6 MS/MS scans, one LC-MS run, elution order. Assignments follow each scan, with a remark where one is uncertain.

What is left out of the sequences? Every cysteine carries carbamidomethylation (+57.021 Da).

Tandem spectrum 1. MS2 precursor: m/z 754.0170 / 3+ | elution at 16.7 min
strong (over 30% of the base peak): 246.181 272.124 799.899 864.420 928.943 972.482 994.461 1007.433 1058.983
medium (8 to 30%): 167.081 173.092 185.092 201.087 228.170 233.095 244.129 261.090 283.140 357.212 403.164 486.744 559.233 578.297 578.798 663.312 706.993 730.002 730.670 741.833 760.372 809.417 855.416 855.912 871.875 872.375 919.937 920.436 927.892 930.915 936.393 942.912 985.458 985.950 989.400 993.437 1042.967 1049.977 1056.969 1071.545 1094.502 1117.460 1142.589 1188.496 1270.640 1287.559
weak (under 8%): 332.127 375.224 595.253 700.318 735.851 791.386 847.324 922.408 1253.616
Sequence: AAEMEEGRDQAVYYRDEVK isolated at M+1 (confident, 99%)
Calculated monoisotopic mass: 2258.0274 Da | Species: Roseburia intestinalis
Fragment ions: 246.18 = y2 | 375.22 = y3 | 809.42 = y6 | 972.48 = y7 | 486.74 = y7++ | 1071.55 = y8 | 1142.59 = y9 | 1270.64 = y10 | 799.90 = y13++ | 864.42 = y14++ | 928.94 = y15++ | 994.46 = y16++ | 663.31 = y16+++ | 1058.98 = y17++ | 1094.50 = y18++ | 730.00 = y18+++ | 272.12 = b3 | 403.16 = b4 | 989.40 = b9 | 1117.46 = b10 | 559.23 = b10++ | 1188.50 = b11 | 1287.56 = b12 | 942.91 = b16++ | 1007.43 = b17++ | 1056.97 = b18++ | 228.17 = y2-H2O | 357.21 = y3-H2O | 1253.62 = y10-NH3 | 791.39 = y13-NH3++ | 855.42 = y14-H2O++ | 855.91 = y14-NH3++ | 919.94 = y15-H2O++ | 920.44 = y15-NH3++ | 985.46 = y16-H2O++ | 985.95 = y16-NH3++ | 1049.98 = y17-H2O++ | 244.13 = a3 | 173.09 = int(AE-CO) | 201.09 = int(AE) | 233.10 = int(EM-CO) | 261.09 = int(EM) | 332.13 = int(AEM)

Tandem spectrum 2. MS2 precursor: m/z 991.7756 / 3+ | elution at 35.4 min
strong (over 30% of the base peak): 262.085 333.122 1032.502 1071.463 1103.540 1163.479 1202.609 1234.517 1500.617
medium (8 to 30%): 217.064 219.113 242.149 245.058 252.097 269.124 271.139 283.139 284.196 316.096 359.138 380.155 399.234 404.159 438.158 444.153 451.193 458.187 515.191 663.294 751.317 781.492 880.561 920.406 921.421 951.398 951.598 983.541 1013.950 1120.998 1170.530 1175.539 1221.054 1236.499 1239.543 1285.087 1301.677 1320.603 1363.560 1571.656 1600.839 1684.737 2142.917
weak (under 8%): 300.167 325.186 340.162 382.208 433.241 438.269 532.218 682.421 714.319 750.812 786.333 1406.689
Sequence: AVAAQAVNSDAKDMDAFM[Oxidation]AEAWNEDASK isolated at M+1 (unlikely, 30%) or AVAAQAVNSDAKDM[Oxidation]DAFMAEAWNEDASK isolated at M+1 (unlikely, 5%)
These differ only in where the modification sits.
Fragment ions (top candidate): 663.29 = y6 | 920.41 = y8 | 242.15 = b3 | 532.22 = y5-NH3 | 2142.92 = y19-H2O

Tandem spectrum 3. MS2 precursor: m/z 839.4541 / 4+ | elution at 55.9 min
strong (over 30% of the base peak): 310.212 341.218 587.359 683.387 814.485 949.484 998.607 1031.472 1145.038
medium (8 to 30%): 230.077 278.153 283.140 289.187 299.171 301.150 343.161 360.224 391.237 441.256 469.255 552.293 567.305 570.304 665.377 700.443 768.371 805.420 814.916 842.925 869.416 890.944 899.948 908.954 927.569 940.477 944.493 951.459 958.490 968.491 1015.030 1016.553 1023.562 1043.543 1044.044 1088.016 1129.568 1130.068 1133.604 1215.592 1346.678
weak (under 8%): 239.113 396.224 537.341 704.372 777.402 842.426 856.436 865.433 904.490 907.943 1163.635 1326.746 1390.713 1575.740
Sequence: FALHTLPSGVFYGHTTSVIGN[Deamidated]GVALNIPVLMK (probable, 90%)
Calculated monoisotopic mass: 3353.7846 Da | Species: Roseburia intestinalis
Fragment ions: 278.15 = y2 | 391.24 = y3 | 587.36 = y5 | 700.44 = y6 | 814.49 = y7 | 927.57 = y8 | 998.61 = y9 | 1326.75 = y13 | 469.26 = b4 | 570.30 = b5 | 683.39 = b6 | 1023.56 = b10 | 1390.71 = b13 | 814.92 = b15++ | 865.43 = b16++ | 908.95 = b17++ | 958.49 = b18++ | 1015.03 = b19++ | 1043.54 = b20++ | 1129.57 = b22++ | 552.29 = b5-H2O | 665.38 = b6-H2O | 856.44 = b16-H2O++ | 899.95 = b17-H2O++ | 949.48 = b18-H2O++ | 230.08 = int(GN[Deamidated]G) | 239.11 = int(HT) | 299.17 = int(ALN) | 310.21 = int(IPV) | 341.22 = int(LNI) | 343.16 = int(IGN[Deamidated]G) | 441.26 = int(PVLM) | 1044.04 = b20++ 13C | 1130.07 = b22++ 13C

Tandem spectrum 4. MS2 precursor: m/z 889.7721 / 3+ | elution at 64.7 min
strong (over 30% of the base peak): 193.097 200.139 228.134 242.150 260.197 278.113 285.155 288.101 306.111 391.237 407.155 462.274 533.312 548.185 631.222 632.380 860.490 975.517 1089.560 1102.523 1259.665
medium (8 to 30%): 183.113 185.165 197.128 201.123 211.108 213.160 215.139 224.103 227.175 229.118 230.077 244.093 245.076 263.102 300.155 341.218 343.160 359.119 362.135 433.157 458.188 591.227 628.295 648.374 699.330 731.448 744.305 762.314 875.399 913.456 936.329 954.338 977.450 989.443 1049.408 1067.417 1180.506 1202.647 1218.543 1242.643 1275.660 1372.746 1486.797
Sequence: IQNEGWLDFDVVVATPDM[Oxidation]MGVVGR isolated at M+3 (unlikely, 20%) or IQNEGWLDFDVVVATPDMM[Oxidation]GVVGR isolated at M+3 (unlikely, 20%)
These differ only in where the modification sits.
Fragment ions (top candidate): 977.45 = y9 | 242.15 = b2 | 1218.54 = b10 | 913.46 = y9-CH4SO

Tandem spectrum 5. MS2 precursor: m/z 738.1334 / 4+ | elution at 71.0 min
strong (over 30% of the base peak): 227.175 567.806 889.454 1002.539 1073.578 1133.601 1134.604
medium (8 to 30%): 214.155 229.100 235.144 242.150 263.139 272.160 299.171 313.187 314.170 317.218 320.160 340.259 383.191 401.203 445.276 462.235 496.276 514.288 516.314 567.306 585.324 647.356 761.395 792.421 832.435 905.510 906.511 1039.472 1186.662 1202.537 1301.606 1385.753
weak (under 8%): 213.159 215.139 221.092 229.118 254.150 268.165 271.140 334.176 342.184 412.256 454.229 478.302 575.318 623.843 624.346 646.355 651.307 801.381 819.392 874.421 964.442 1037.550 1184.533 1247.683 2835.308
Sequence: SLAEIAM[Oxidation]SYGYVYVAQIALGANMAQAVK isolated at M+1 (confident, 99%)
Calculated monoisotopic mass: 2947.4824 Da | Species: Roseburia intestinalis
Fragment ions: 317.22 = y3 | 445.28 = y4 | 516.31 = y5 | 647.36 = y6 | 761.40 = y7 | 832.44 = y8 | 889.45 = y9 | 1002.54 = y10 | 1073.58 = y11 | 1186.66 = y12 | 1385.75 = y14 | 272.16 = b3 | 401.20 = b4 | 514.29 = b5 | 585.32 = b6 | 819.39 = b8 | 1039.47 = b10 | 1202.54 = b11 | 1301.61 = b12 | 254.15 = b3-H2O | 383.19 = b4-H2O | 496.28 = b5-H2O | 801.38 = b8-H2O | 964.44 = b9-H2O | 1184.53 = b11-H2O | 214.16 = int(QI-CO) | 221.09 = int(YG) | 235.14 = int(YV-CO) | 242.15 = int(QI) | 263.14 = int(YV) | 271.14 = int(AQA) | 299.17 = int(VAQ) | 313.19 = int(AQI) | 314.17 = int(LAE) | 320.16 = int(GYV) | 334.18 = int(YVA) | 412.26 = int(VAQI) | 462.24 = int(YVAQ)

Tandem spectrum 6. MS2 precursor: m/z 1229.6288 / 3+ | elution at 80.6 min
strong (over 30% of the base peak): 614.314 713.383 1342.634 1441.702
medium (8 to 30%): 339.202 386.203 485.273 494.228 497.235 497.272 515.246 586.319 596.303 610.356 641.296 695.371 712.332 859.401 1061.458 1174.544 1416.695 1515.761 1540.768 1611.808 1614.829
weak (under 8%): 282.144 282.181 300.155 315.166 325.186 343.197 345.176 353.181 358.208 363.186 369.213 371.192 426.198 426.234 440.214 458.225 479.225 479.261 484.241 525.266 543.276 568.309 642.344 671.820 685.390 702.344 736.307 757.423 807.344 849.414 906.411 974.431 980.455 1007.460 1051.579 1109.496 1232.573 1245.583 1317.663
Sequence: EVAASGVVP[Oxidation]QISAIFGSCGGGLAVVPALSDFAFMESK isolated at M+2 (confident, 99%)
Calculated monoisotopic mass: 3683.8215 Da
Fragment ions: 363.19 = y3 | 494.23 = y4 | 641.30 = y5 | 712.33 = y6 | 859.40 = y7 | 974.43 = y8 | 1061.46 = y9 | 1174.54 = y10 | 1245.58 = y11 | 1342.63 = y12 | 671.82 = y12++ | 1441.70 = y13 | 1540.77 = y14 | 1611.81 = y15 | 300.16 = b3 | 371.19 = b4 | 458.23 = b5 | 515.25 = b6 | 614.31 = b7 | 713.38 = b8 | 345.18 = y3-H2O | 282.14 = b3-H2O | 353.18 = b4-H2O | 440.21 = b5-H2O | 497.24 = b6-H2O | 596.30 = b7-H2O | 695.37 = b8-H2O | 343.20 = a4 | 586.32 = a7 | 685.39 = a8 | 282.18 = int(PAL) | 315.17 = int(ASGV) | 369.21 = int(GVVP[Oxidation]) | 484.24 = int(PALSD)

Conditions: The sample under study is from Roseburia intestinalis L1-82. Conditions of this sample: strain: L1-82; genome: PRJNA30005; medium: YCFA with 0.5% glucose; time: mid-exponential phase. Proteins were proteolysed with trypsin. Setup: Q Exactive, HCD.